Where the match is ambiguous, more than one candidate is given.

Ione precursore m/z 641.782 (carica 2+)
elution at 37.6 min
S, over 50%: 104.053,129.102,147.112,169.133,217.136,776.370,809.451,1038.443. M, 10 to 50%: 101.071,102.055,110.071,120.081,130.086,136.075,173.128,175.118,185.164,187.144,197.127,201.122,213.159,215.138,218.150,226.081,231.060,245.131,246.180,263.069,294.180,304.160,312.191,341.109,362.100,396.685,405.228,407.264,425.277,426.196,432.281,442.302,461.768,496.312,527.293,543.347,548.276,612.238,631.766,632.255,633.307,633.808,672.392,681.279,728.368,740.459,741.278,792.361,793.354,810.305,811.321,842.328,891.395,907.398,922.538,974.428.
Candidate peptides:
- LMMDPM[+15.9949]TGTNR, low
- LMM[+15.9949]DPMTGTNR, low
Same sequence; the site is what is uncertain.
Observed mass: 1281.549 Da
What each peak is (top candidate): [(175.118, "y1"), (548.276, "y5"), (792.361, "y7"), (396.685, "y7²⁺"), (907.398, "y8"), (1038.443, "y9"), (245.131, "b2"), (728.368, "y7-CH4SO"), (974.428, "y9-CH4SO"), (217.136, "a2"), (104.053, "immonium M")]
Further peaks fit a co-eluting peptide: DDMIHETPVVK/2 at m/z 642.32, with y1 147.112, b2 231.060, y2 246.180, b3 362.100, y4 442.302, y5 543.347, b5 612.238, y6 672.392, y7 809.451, b7 842.328, y8 922.538

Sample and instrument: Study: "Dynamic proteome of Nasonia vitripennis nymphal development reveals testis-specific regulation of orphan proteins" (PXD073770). Sampled organism(s): Nasonia vitripennis. The proteins had been digested by trypsin. Data were collected on Q Exactive HF.